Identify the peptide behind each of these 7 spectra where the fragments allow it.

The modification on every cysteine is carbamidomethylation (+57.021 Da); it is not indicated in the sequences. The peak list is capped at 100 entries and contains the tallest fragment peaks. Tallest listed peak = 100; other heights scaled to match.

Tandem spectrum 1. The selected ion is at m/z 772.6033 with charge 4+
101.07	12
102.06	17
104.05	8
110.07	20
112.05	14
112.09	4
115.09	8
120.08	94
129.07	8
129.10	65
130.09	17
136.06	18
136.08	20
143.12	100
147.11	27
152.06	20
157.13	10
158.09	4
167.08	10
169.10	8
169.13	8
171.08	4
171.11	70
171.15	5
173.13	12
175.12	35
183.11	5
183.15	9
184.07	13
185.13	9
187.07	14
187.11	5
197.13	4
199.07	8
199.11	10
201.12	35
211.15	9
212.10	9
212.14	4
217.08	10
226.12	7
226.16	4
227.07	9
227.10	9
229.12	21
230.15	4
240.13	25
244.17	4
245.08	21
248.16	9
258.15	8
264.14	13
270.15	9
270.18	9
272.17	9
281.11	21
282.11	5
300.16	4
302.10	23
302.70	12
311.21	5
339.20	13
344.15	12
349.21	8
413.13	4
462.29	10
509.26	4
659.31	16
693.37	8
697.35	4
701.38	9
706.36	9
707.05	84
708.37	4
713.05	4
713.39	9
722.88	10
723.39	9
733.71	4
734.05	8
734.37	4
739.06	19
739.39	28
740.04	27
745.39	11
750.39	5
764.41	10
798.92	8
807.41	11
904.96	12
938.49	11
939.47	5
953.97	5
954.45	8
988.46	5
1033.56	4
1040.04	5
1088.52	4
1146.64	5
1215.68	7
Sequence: AVVEDEGISLS(ph)PDS(ph)PKKTEHTEDLTTK selected as M+1
Estimated confidence: probable, 95%
Monoisotopic mass: 3085.3782 Da; Protein match: AMP-activated protein kinase glycogen-binding domain-containing protein (NCU06247, Q7SBR0); Order taken from the database: A1-V2, E4-S14, P15-H20, E22-D23
Assigned peaks: [(143.12, "a2"), (171.11, "b2"), (129.10, "y1-H2O"), (147.11, "y1"), (240.13, "int. GIS-H2O"), (302.10, "int. DEG"), (110.07, "imm H"), (130.09, "y1-NH3"), (102.06, "imm E"), (904.96, "y16-H3PO4²⁺"), (344.15, "int. VED"), (807.41, "y7"), (462.29, "y4"), (764.41, "y13²⁺"), (270.18, "b3"), (248.16, "y2"), (706.36, "y6"), (349.21, "y3"), (798.92, "y14-H3PO4²⁺"), (258.15, "int. GIS"), (988.46, "y17-H3PO4²⁺"), (1088.52, "y19-H3PO4²⁺"), (300.16, "int. EGI"), (230.15, "y2-H2O")]

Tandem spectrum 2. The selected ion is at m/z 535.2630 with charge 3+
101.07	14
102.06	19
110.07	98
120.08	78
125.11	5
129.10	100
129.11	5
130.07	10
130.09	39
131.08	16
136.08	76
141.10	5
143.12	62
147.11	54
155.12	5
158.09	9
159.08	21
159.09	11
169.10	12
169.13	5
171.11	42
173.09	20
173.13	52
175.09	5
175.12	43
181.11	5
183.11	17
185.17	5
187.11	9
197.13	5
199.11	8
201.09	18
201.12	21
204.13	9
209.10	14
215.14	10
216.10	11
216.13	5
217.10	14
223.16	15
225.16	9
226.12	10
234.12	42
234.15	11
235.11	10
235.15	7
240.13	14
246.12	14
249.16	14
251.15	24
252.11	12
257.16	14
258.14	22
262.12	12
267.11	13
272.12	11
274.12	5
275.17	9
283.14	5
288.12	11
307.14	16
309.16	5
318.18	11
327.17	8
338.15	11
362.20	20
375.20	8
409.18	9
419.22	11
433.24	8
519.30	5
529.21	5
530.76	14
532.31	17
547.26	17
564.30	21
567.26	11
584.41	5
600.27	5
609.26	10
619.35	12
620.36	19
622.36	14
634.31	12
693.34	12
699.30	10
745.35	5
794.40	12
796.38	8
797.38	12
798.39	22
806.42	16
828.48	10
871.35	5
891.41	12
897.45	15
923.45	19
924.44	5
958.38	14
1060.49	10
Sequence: LSAEAAHEFDVASQK selected as M+1
Estimated confidence: secure, 99%
Monoisotopic mass: 1601.7686 Da; Protein match: Mitochondrial phosphate carrier protein 2 (NCU07465, V5IPW8); Order taken from the database: A3-A6, F9-D10
Assigned peaks: [(129.10, "y1-H2O"), (110.07, "imm H"), (120.08, "imm F"), (147.11, "y1"), (173.13, "a2"), (130.09, "y1-NH3"), (258.14, "y2-NH3"), (201.12, "b2"), (362.20, "y3"), (173.09, "y3-NH3²⁺"), (102.06, "imm E"), (923.45, "y8"), (532.31, "y5"), (183.11, "b2-H2O"), (257.16, "y2-H2O"), (530.76, "y9²⁺"), (101.07, "imm Q"), (794.40, "y7"), (288.12, "int. SAE"), (338.15, "int. AHE"), (272.12, "int. AEA"), (1060.49, "y9"), (275.17, "y2"), (409.18, "int. EAAH"), (433.24, "y4"), (529.21, "int. HEFD"), (745.35, "y14²⁺")]

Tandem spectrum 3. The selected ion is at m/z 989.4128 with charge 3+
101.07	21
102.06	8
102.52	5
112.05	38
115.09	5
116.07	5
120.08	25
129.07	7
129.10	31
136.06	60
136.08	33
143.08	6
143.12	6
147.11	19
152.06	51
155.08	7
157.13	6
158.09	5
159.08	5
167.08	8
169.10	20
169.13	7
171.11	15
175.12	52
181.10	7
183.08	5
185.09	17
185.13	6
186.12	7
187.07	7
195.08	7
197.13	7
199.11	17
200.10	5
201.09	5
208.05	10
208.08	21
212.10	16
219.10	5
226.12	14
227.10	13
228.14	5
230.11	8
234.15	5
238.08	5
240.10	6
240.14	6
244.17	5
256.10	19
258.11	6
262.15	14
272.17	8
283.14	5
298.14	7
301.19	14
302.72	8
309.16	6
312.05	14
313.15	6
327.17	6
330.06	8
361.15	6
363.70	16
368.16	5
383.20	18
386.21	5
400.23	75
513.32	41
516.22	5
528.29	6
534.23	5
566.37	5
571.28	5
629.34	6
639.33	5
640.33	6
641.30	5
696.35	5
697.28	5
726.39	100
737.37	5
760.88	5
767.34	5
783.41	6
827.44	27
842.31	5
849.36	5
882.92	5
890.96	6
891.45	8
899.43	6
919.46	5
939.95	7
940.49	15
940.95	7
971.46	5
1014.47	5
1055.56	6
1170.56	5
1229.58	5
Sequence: QTSS(ph)FYAPESQSDTDADDLTPTQPGAR selected as M+1
Estimated confidence: outside chance, 20%
Alternatives: QTS(ph)SFYAPESQSDTDADDLTPTQPGAR selected as M+1 - outside chance, 15%; QTSSFYAPES(ph)QSDTDADDLTPTQPGAR selected as M+1 - outside chance, 15%; QTSS(ph)FYAPESQ(deam)SDTDADDLTPTQPGAR - outside chance, 10%
Assigned peaks (first sequence): [(726.39, "y7"), (400.23, "y4"), (175.12, "y1"), (136.08, "imm Y"), (827.44, "y8"), (120.08, "imm F"), (101.07, "a1"), (383.20, "y4-NH3"), (363.70, "y7²⁺"), (212.10, "b2-H2O"), (226.12, "int. PGA"), (102.06, "imm E"), (230.11, "b2"), (298.14, "int. APE"), (309.16, "int. PTQ-H2O"), (1055.56, "y10"), (327.17, "int. PTQ"), (528.29, "y5"), (629.34, "y6"), (158.09, "y1-NH3"), (283.14, "int. QPG"), (767.34, "b7-H3PO4")]

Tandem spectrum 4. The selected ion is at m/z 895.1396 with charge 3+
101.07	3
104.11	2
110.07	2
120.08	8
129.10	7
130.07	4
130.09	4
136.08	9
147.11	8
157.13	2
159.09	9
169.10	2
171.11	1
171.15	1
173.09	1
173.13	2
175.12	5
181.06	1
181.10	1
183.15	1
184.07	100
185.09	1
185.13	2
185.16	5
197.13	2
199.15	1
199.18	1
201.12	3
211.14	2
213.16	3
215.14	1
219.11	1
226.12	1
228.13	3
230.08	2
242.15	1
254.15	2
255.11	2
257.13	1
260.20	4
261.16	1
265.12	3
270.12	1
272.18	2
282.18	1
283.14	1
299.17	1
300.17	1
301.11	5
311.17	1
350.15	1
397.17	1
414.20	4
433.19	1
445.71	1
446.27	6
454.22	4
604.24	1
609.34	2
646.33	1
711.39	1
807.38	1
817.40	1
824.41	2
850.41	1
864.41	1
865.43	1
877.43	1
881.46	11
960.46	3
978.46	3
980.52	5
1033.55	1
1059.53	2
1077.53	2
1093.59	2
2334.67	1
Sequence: WTYTGLQGAVVLANDLVGNTYWIK selected as M+1
Estimated confidence: probable, 85%
Monoisotopic mass: 2681.3853 Da; Protein match: WASP-like protein las17p (NCU07438, Q7SF15); Order taken from the database: W1-Q7, G8-A9, V11-D15, G18-T20
Assigned peaks: [(881.46, "y7"), (136.08, "imm Y"), (159.09, "imm W"), (147.11, "y1"), (129.10, "y1-H2O"), (446.27, "y3"), (980.52, "y8"), (301.11, "int. AND"), (260.20, "y2"), (414.20, "int. LAND"), (130.09, "y1-NH3"), (101.07, "imm Q"), (978.46, "b9"), (960.46, "b9-H2O"), (228.13, "int. GAV"), (609.34, "y4"), (1077.53, "b10"), (1059.53, "b10-H2O"), (1093.59, "y9"), (850.41, "b7"), (433.19, "b3-H2O"), (257.13, "int. QGA"), (299.17, "int. GLQ"), (864.41, "y7-NH3"), (270.12, "b2-H2O")]

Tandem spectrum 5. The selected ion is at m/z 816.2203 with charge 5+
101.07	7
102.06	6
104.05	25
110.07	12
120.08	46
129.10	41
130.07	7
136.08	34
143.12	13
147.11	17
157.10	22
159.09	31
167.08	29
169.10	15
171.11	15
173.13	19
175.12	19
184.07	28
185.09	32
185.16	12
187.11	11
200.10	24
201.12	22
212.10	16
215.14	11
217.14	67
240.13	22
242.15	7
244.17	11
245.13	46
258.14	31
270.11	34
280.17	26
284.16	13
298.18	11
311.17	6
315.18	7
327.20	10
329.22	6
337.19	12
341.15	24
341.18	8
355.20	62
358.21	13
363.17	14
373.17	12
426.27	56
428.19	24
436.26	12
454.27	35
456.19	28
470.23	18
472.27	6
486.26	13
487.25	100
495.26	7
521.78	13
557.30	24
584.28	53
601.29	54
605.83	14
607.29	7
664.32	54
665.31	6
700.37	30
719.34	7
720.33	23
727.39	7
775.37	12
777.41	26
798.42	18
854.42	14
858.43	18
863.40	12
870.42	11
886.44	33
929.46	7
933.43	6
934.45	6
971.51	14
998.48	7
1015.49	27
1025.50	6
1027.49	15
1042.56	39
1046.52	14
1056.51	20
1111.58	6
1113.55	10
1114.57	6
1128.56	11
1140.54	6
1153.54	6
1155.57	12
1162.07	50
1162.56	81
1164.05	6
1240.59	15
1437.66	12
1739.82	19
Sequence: MLLQKEDLAVSAPSLGVPGDWKPHFETIEWVNPNEK selected as M+2
Estimated confidence: probable, 90%
Monoisotopic mass: 4074.0561 Da; Protein match: Multifunctional protein pyr-3 (pyr-3, Q7S8A6); Order taken from the database: M1-L2, Q4-D7, V10-V17, G19-D20, W21-K22, P23-T27, P33-E35
Assigned peaks: [(487.25, "y4"), (1162.56, "y19²⁺ 13C"), (217.14, "a2"), (355.20, "int. VSAP"), (601.29, "y5"), (584.28, "int. PGDWK"), (1162.07, "y19²⁺"), (245.13, "b2"), (120.08, "imm F"), (129.10, "y1-H2O"), (1042.56, "b9"), (270.11, "int. PGD"), (886.44, "y7"), (159.09, "imm W"), (258.14, "y2-H2O"), (700.37, "y6"), (456.19, "int. PGDW"), (1015.49, "y8"), (104.05, "imm M"), (341.15, "int. PNE"), (1739.82, "y14"), (470.23, "y4-NH3"), (858.43, "b7"), (147.11, "y1"), (1027.49, "y16²⁺"), (971.51, "b8"), (605.83, "b11-H2O²⁺"), (486.26, "b8²⁺"), (521.78, "b9²⁺"), (358.21, "b3"), (373.17, "y3-NH3"), (110.07, "imm H"), (870.42, "y14²⁺"), (1128.56, "y9"), (1113.55, "y18²⁺"), (130.07, "y2-NH3²⁺"), (101.07, "imm Q"), (102.06, "imm E"), (1153.54, "y19-NH3²⁺"), (311.17, "int. VNP")]

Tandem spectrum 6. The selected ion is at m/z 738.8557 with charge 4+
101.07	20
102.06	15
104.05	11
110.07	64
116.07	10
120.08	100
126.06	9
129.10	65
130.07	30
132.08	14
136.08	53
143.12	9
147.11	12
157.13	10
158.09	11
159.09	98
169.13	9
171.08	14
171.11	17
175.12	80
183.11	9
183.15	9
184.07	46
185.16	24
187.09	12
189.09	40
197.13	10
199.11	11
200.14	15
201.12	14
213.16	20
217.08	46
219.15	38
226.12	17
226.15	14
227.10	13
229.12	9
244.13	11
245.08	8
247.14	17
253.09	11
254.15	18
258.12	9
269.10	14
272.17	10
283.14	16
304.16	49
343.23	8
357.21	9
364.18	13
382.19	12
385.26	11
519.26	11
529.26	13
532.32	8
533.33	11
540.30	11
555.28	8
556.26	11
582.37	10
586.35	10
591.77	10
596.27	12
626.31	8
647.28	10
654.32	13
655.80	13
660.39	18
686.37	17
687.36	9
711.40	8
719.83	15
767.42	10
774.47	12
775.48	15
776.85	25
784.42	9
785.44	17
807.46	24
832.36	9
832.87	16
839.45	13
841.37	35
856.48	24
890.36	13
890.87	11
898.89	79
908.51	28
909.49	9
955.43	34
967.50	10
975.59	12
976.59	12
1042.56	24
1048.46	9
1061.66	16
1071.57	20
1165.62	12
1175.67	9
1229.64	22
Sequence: SEIDKIVAWLDENQQATREEYEER selected as M+1
Estimated confidence: secure, 99%
Monoisotopic mass: 2950.3945 Da; Protein match: Heat shock 70 kDa protein (hsps-1, Q01233); Order taken from the database: S1-E2, I3-I6, T17-E20, Y21-E22
Assigned peaks: [(159.09, "imm W"), (175.12, "y1"), (898.89, "y14²⁺"), (136.08, "imm Y"), (304.16, "y2"), (217.08, "b2"), (189.09, "a2"), (841.37, "y13²⁺"), (955.43, "y15²⁺"), (776.85, "y12²⁺"), (1042.56, "b9"), (856.48, "b8"), (101.07, "imm Q"), (785.44, "b7"), (686.37, "b6"), (832.87, "y13-NH3²⁺"), (719.83, "y11²⁺"), (102.06, "imm E"), (839.45, "b8-NH3"), (655.80, "y10²⁺"), (596.27, "y4"), (158.09, "y1-NH3"), (556.26, "y8²⁺"), (591.77, "y9²⁺"), (647.28, "y10-NH3²⁺"), (1048.46, "y16²⁺"), (357.21, "int. IDK"), (832.36, "y13-H2O²⁺"), (555.28, "b5-H2O")]

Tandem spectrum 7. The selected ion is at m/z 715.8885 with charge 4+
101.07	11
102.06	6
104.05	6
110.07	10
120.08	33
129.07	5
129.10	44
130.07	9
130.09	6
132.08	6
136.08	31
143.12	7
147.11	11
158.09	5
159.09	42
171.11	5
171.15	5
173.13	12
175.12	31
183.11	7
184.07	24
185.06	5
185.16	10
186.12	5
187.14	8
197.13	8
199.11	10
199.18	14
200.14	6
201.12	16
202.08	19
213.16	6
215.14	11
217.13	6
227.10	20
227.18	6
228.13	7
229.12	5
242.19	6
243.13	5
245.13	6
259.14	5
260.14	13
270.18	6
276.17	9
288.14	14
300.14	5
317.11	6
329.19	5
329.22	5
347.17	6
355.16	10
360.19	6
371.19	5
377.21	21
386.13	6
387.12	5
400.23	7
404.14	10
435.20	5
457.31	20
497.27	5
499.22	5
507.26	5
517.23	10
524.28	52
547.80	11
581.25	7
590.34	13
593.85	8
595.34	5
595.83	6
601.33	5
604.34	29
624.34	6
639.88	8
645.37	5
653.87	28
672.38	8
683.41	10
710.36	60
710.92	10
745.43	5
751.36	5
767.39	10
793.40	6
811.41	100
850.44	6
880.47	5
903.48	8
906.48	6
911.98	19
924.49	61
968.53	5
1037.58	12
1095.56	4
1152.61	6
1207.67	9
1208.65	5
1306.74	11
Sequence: KSLKPEPEQGLVLSNSDIITWFTTR selected as M+1
Estimated confidence: secure, 98%
Monoisotopic mass: 2858.5178 Da; Protein match: Uncharacterized protein (NCU07192, Q1K5V2); Order taken from the database: K1-L3, P5-E6, P7-G10, L13-S16
Assigned peaks: [(811.41, "y6"), (924.49, "y7"), (710.36, "y5"), (524.28, "y4"), (159.09, "imm W"), (120.08, "imm F"), (175.12, "y1"), (604.34, "b11²⁺"), (653.87, "b12²⁺"), (184.07, "int. SN-H2O"), (377.21, "y3"), (457.31, "b4"), (227.10, "int. PE"), (911.98, "b17²⁺"), (202.08, "int. SN"), (201.12, "int. SL"), (199.18, "int. II-CO"), (288.14, "int. TW"), (260.14, "int. TW-CO"), (173.13, "int. SL-CO"), (101.07, "imm Q"), (1306.74, "b12"), (215.14, "int. IT"), (547.80, "b10²⁺"), (355.16, "int. PEQ"), (683.41, "b6"), (404.14, "int. SNSD"), (199.11, "b2-NH3"), (185.16, "int. LV-CO"), (276.17, "y2"), (1207.67, "b11"), (187.14, "int. IT-CO"), (197.13, "int. IT-H2O"), (903.48, "b17-NH3²⁺"), (581.25, "int. PEPEQ"), (143.12, "int. GL-CO"), (183.11, "int. SL-H2O"), (360.19, "y3-NH3"), (227.18, "int. II"), (793.40, "y6-H2O"), (624.34, "int. PEQGLV"), (1152.61, "y9"), (906.48, "y7-H2O"), (270.18, "int. GLV"), (317.11, "int. NSD"), (213.16, "int. LV"), (102.06, "imm E"), (595.83, "b11-NH3²⁺"), (242.19, "int. LK"), (347.17, "y5-NH3²⁺"), (507.26, "y4-NH3"), (259.14, "y2-NH3"), (171.11, "int. GL"), (158.09, "y1-NH3"), (329.22, "b3"), (968.53, "b18²⁺"), (595.34, "b11-H2O²⁺"), (229.12, "int. DI"), (645.37, "b12-NH3²⁺"), (435.20, "int. TWF")]

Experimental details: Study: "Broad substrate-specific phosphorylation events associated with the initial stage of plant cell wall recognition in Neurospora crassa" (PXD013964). The sample was taken from Neurospora crassa. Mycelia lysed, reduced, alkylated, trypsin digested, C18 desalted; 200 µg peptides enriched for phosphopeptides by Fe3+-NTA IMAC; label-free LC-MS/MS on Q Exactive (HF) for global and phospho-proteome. Proteolysis: trypsin.